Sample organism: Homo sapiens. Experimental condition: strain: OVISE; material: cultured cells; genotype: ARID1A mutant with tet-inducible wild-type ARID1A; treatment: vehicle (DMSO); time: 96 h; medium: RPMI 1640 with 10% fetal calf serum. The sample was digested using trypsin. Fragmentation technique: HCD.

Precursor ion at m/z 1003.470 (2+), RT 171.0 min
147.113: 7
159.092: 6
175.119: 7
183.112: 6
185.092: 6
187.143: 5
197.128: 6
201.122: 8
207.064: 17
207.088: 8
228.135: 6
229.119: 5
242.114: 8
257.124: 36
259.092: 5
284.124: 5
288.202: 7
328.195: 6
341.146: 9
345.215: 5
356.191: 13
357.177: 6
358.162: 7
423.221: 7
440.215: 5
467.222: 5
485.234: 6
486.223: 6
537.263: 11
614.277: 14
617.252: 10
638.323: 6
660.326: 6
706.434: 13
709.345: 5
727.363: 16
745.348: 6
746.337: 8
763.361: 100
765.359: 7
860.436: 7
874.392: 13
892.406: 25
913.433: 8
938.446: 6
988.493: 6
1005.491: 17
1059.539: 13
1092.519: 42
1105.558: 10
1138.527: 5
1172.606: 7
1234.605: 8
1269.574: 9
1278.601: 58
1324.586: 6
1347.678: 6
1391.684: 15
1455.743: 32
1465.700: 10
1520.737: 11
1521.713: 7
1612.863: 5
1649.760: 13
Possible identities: {"GAQVEEIWSLEPENFEK as its M+1 isotope": "90%"}
Mods: none; Calculated monoisotopic mass: 2003.9476 Da; Matched intensity: 67%; Backbone bonds with an ion: 12 of 16; Organism: Homo sapiens; Neutral mass: 2004.925 Da (M+1 peak)
Annotation:
* 763.36 = y6
* 1278.60 = y10
* 1092.52 = y9
* 257.12 = b3
* 892.41 = y7
* 1005.49 = y8
* 727.36 = b7
* 1391.68 = y11
* 614.28 = b6
* 1649.76 = y13
* 874.39 = y7-H2O
* 356.19 = b4
* 537.26 = y4
* 1520.74 = y12
* 617.25 = int(PENFE)
* 341.15 = int(PEN)
* 201.12 = int(SL)
* 746.34 = y6-NH3
* 913.43 = b8
* 423.22 = y3
* 147.11 = y1
* 358.16 = int(VEE)
* 485.23 = b5
* 228.14 = int(QV)
* 183.11 = int(SL-H2O)
* 328.20 = a4
* 159.09 = imm(W)
* 357.18 = int(QVE)
* 745.35 = y6-H2O
* 229.12 = int(VE)
* 709.35 = b7-H2O
* 467.22 = b5-H2O
* 259.09 = int(EE)